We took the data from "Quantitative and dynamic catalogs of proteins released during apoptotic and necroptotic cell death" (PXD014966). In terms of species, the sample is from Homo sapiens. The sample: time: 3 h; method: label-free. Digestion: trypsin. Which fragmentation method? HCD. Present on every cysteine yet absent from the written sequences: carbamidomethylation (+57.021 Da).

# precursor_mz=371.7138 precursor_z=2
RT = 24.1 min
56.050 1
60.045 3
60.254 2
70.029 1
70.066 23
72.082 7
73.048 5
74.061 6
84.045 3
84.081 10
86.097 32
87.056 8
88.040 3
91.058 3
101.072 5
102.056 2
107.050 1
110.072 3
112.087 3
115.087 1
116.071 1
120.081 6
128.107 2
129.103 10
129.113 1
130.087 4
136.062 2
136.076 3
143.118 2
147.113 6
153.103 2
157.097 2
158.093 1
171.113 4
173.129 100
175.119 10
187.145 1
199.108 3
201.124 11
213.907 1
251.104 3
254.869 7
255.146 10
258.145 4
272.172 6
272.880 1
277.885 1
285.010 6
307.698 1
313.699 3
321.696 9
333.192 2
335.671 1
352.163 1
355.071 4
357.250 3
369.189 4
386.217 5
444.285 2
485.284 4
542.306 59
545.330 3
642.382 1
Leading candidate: TVVGNPR - 60%; TVGVNPR - 10%
These differ by one swap of neighbours.
Neutral mass: 741.413 Da
Annotation (first sequence):
immonium P 70.07
immonium V 72.08
a1+ 74.06
immonium N 87.06
immonium R-NH3 112.09
internal VG-CO 129.10
immonium R 129.11
internal VG 157.10
y1-NH3+ 158.09
a2+ 173.13
y1+ 175.12
b2+ 201.12
y2-NH3+ 255.15
y2+ 272.17
y3-NH3+ 369.19
y3+ 386.22
y5+ 542.31
Looks chimeric with: TPTSPLK (2+), giving y1+ 147.11, b2+ 199.11, y3+ 357.25, y4+ 444.29, y5+ 545.33, y6+ 642.38